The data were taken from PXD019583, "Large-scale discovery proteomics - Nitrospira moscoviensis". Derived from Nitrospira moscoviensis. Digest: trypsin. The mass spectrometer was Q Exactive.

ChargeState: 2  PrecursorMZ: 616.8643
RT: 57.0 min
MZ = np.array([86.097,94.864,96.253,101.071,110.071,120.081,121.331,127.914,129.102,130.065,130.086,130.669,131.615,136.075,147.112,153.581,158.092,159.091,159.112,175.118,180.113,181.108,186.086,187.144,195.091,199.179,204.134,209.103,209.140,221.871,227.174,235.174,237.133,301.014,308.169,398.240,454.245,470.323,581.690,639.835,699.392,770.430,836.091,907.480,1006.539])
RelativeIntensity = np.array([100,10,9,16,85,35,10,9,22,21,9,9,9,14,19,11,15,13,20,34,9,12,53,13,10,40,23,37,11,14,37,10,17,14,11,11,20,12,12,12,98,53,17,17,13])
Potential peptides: {"LLVHAPWLQR": 0.99}
Formula: C59H93N17O12; Calculated mass: 1231.7190 Da; Explained intensity: 60%; Bond coverage: 5 of 9; Protein: Probable replication restart protein PriA (priA, A0A0K2G6Q3); Protein positions: 178-187; Measured neutral mass: 1231.714 Da; Residues the ladder does not order: P6-Q9
Annotation: [(86.10, "L/I immonium"), (101.07, "Q immonium"), (110.07, "H immonium"), (158.09, "y1-NH3"), (159.09, "W immonium"), (175.12, "y1"), (181.11, "internal HA-CO"), (199.18, "a2"), (209.10, "internal HA"), (209.14, "internal VH-CO"), (227.17, "b2"), (237.13, "internal VH"), (308.17, "internal VHA"), (454.25, "y7^2"), (699.39, "y5"), (770.43, "y6"), (907.48, "y7"), (1006.54, "y8")]